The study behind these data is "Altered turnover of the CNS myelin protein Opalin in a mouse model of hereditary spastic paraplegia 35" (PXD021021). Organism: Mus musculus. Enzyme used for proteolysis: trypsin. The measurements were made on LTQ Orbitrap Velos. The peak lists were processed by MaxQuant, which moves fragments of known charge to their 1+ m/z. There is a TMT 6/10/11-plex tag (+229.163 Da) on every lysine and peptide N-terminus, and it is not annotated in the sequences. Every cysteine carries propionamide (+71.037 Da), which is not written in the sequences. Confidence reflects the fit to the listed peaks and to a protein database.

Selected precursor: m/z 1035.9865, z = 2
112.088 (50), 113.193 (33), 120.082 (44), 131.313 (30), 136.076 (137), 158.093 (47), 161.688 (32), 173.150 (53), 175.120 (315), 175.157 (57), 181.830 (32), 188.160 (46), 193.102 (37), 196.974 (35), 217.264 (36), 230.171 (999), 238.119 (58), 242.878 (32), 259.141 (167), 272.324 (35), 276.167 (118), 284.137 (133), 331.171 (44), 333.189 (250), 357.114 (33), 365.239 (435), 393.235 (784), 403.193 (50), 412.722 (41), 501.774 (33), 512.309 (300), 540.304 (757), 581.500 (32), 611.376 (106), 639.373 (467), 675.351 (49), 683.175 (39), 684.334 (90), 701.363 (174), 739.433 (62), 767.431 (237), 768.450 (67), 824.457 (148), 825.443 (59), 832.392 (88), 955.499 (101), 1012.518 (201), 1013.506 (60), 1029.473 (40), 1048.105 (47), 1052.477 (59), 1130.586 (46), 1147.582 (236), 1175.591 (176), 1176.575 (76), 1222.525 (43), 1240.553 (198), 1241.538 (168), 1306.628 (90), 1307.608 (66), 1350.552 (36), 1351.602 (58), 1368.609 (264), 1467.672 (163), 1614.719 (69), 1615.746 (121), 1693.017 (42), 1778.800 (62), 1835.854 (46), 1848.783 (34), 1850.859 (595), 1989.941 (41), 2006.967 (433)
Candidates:
- YFVQGMGYMPSASM[+15.9949]TR - 0.75
- YFVQGMGYM[+15.9949]PSASMTR - 0.25
Same sequence; the site is what is uncertain.
Protein match: Protein NDRG1 (Ndrg1, Q62433)
Position in protein: 307-322
Species: Mus musculus
Assignments under the best match: 112.09 R-NH3 immonium, 120.08 F immonium, 136.08 Y immonium, 158.09 y1-NH3, 175.12 y1, 230.17 tag ion, 259.14 y2-NH3, 276.17 y2, 365.24 a1, 393.24 b1, 512.31 a2, 540.30 b2, 611.38 a3, 639.37 b3, 701.36 y7-CH4SO, 739.43 a4, 767.43 b4, 824.46 b5, 955.50 b6, 1012.52 b7, 1147.58 a8, 1175.59 b8, 1240.55 y12-CH4SO, 1306.63 b9, 1368.61 y13-CH4SO, 1467.67 y14-CH4SO, 1778.80 b14-NH3